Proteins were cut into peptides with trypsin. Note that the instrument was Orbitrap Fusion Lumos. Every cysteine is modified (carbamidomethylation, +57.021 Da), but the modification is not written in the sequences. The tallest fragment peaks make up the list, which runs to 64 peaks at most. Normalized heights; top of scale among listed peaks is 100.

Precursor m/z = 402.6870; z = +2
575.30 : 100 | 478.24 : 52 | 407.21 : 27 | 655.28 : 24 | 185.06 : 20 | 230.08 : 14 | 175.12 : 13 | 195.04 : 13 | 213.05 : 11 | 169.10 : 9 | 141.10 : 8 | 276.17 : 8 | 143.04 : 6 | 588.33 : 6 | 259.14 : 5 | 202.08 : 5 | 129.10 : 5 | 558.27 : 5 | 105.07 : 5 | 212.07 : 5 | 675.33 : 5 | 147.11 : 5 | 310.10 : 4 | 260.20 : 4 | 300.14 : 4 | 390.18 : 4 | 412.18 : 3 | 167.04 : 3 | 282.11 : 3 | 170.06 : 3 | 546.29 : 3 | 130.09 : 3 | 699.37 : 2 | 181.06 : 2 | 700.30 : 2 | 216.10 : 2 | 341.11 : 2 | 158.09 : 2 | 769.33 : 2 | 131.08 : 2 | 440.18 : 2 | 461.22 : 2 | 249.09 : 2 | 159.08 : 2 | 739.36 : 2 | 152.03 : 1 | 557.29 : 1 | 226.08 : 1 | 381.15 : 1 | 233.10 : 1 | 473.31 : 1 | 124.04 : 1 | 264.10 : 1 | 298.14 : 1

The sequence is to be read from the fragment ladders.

In neutral form, the 2+ precursor at m/z 402.6870 has a mass of 803.359 Da.

The y-ion series, read from the C-terminus, with a start of 19.018 (water plus a proton):
y1 175.12: +156.10 = R
y2 276.17: +101.05 = T
y3 407.21: +131.04 = M
y4 478.24: +71.03 = A
y5 575.30: +97.06 = P
Mass difference, last y ion to MH+: 229.07 = a gap, perhaps D + N

Result: <gap 229.07>PAMTR, incomplete where a mass is shown.

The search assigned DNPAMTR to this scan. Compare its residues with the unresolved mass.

229.07 Da is DN, whose residues add up to 229.070.
Total: 803.360 Da calculated, 803.359 Da from the precursor.

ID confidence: almost certain, 99%
Assigned peaks:
y5: 575.30
y4: 478.24
y3: 407.21
b2: 230.08
y1: 175.12
b2-NH3: 213.05
internal-PA: 169.10
internal-PA-CO: 141.10
y2: 276.17
y2-NH3: 259.14
a2: 202.08
y5-NH3: 558.27
b2-H2O: 212.07
b3-NH3: 310.10
internal-PAM: 300.14
y3-NH3: 390.18
y1-NH3: 158.09
y4-NH3: 461.22
y5-H2O: 557.29
internal-MT: 233.10